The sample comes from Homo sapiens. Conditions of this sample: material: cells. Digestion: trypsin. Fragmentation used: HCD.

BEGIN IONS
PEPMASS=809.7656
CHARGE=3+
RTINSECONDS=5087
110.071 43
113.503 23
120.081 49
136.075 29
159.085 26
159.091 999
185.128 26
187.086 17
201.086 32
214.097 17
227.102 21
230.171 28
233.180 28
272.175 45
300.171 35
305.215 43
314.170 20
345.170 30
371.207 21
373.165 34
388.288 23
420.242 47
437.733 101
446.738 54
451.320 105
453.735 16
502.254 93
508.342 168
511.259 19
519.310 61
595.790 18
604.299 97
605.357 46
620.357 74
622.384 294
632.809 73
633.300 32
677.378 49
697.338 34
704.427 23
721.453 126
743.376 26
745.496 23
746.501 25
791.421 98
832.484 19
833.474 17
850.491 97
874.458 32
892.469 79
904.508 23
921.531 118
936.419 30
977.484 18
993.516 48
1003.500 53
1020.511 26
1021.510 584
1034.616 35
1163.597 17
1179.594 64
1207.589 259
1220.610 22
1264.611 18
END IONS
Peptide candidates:
- [TMTpro]-DVTGNTEWWLAEVNGK[TMTpro] - 99%
Modified residues: a TMTpro tag on the N-terminus and a TMTpro tag on K16
Elemental formula: C97[13C]14H169N23[15N]4O33
Mass error: +0.9 ppm
Bond coverage: 15 of 15
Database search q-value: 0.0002
Measured neutral mass: 2426.275 Da
Residues the ladder does not order: none
Peaks accounted for: {"451.320": "y1", "508.342": "y2", "622.384": "y3", "721.453": "y4", "850.491": "y5", "921.531": "y6", "1034.616": "y7", "420.242": "b1", "519.310": "b2", "620.357": "b3", "677.378": "b4", "791.421": "b5", "892.469": "b6", "1021.510": "b7", "1207.589": "b8", "605.357": "y3-17", "704.427": "y4-17", "832.484": "y5-18", "833.474": "y5-17", "904.508": "y6-17", "874.458": "b6-18", "1003.500": "b7-18", "993.516": "a7", "1179.594": "a8", "185.128": "LA internal", "201.086": "AE internal", "272.175": "WL-28 internal", "300.171": "WL internal", "314.170": "LAE internal", "345.170": "WW-28 internal", "371.207": "WLA internal", "373.165": "WW internal", "159.091": "Imm-W", "305.215": "intact tag"}